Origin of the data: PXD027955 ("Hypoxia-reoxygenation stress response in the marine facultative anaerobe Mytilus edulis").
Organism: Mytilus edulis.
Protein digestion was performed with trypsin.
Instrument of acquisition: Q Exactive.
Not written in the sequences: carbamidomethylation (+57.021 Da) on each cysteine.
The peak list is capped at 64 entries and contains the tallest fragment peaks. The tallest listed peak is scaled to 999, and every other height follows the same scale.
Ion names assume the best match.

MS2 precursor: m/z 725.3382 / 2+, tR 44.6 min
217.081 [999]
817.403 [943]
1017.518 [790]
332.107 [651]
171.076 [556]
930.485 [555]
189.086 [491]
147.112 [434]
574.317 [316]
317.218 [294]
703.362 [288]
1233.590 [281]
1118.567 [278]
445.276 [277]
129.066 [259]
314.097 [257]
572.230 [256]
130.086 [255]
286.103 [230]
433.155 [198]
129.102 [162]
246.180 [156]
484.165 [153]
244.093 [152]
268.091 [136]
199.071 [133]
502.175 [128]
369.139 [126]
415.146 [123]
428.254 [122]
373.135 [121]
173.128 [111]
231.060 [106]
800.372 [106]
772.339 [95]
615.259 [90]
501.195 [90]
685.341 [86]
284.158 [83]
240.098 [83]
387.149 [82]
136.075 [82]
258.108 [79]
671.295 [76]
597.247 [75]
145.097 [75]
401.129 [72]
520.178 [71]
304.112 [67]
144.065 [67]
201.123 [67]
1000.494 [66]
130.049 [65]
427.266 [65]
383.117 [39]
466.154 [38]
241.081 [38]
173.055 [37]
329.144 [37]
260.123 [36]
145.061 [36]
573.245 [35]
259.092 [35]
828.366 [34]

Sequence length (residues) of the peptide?
13 amino acid residues.

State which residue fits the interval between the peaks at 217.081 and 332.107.
The observed gap, 115.026, agrees with the residue mass of aspartate (D), 115.027.

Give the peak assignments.
* 217.081 = b2
* 817.403 = y7
* 1017.518 = y9
* 332.107 = b3
* 930.485 = y8
* 189.086 = a2
* 147.112 = y1
* 574.317 = y5
* 317.218 = y3
* 703.362 = y6
* 1233.590 = y11
* 1118.567 = y10
* 445.276 = y4
* 314.097 = b3-H2O
* 130.086 = y1-NH3
* 433.155 = b4
* 129.102 = y1-H2O
* 246.180 = y2
* 244.093 = int. NE
* 199.071 = b2-H2O
* 502.175 = b5-H2O
* 369.139 = int. EEQ-H2O
* 415.146 = b4-H2O
* 428.254 = y4-NH3
* 373.135 = int. NEE
* 173.128 = int. SL-CO
* 231.060 = int. DD
* 800.372 = y7-NH3
* 615.259 = b6-H2O
* 501.195 = int. NEEQ
* 240.098 = int. EQ-H2O
* 387.149 = int. EEQ
* 258.108 = int. EQ
* 304.112 = a3
* 201.123 = int. SL
* 1000.494 = y9-NH3
* 427.266 = y4-H2O
* 241.081 = int. EE-H2O
* 329.144 = int. EQA
* 259.092 = int. EE

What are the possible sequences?
1) TDDTSLNEEQAVK (prob. 99%)

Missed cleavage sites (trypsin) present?
None were missed.

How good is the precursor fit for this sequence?
m/z (calc) = 725.3388; error = -0.9 ppm.

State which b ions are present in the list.
b2, b3 and b4.

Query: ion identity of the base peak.
The identity of the m/z 217.081 peak is b2: the first 2 residues (TD), charge 1+.